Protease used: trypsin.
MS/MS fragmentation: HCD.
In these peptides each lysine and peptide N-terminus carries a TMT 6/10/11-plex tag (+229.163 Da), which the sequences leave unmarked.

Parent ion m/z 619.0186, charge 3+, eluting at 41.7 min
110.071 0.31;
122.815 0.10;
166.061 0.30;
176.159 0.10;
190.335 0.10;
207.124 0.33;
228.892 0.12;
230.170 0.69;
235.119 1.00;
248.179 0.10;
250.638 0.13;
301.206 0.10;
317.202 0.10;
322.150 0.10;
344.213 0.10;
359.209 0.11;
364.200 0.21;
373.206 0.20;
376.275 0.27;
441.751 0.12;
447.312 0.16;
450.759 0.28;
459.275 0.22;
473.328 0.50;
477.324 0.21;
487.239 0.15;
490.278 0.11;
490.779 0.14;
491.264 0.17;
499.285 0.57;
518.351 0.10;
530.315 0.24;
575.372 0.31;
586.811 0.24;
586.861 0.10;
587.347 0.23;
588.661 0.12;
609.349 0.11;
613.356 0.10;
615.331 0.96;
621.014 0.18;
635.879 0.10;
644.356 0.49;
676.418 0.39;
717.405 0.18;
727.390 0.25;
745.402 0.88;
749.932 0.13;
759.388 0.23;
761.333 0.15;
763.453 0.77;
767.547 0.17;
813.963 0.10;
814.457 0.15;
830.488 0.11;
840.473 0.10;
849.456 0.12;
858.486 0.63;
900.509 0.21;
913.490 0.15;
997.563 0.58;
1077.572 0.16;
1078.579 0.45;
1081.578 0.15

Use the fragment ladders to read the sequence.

Precursor neutral mass is 1854.034 Da (m/z 619.0186, charge state 3+).

y series, read from the C-terminus, beginning at water plus a proton (19.018):
y1 376.275: +357.257 = K(+229.16)
y2 447.312: +71.037 = A
y3 518.351: +71.039 = A
y4 575.372: +57.021 = G
y5 676.418: +101.046 = T
y6 763.453: +87.035 = S
y7 900.509: +137.056 = H
y8 997.563: +97.054 = P
Delta mass, final y ion to intact peptide (MH+): 857.48 = a gap that this step does not resolve

b ions in order from the N-terminus, measured from a proton (1.007):
b1 317.202: +316.195 = S with the terminal +229.16
b3 459.275: +142.073 = a mass that would fit A + A
b4 530.315: +71.040 = A
b5 644.356: +114.041 = N
b6 745.402: +101.046 = T
b7 858.486: +113.084 = L/I

From these steps alone: S<gap 142.073>ANTLPHSTGAAK. L = Leu or Ile.

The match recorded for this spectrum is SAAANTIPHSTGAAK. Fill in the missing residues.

Gap 142.073 -> AA (142.074)
The peptide's calculated mass is 1854.037 Da.

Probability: 0.99
Interpreted peaks: H immonium = 110.071 | PH-28 internal = 207.124 | tag ion = 230.170 | PH internal = 235.119 | b1 = 317.202 | PHS internal = 322.150 | y1 = 376.275 | y7-18^2+ = 441.751 | y2 = 447.312 | y7^2+ = 450.759 | b3 = 459.275 | y8-18^2+ = 490.278 | y8-18^2+ isotope = 490.779 | y8^2+ = 499.285 | y3 = 518.351 | b4 = 530.315 | y4 = 575.372 | b5 = 644.356 | y5 = 676.418 | a6 = 717.405 | b6-18 = 727.390 | b6 = 745.402 | y6 = 763.453 | a7 = 830.488 | b7-18 = 840.473 | b7 = 858.486 | y7 = 900.509 | y8 = 997.563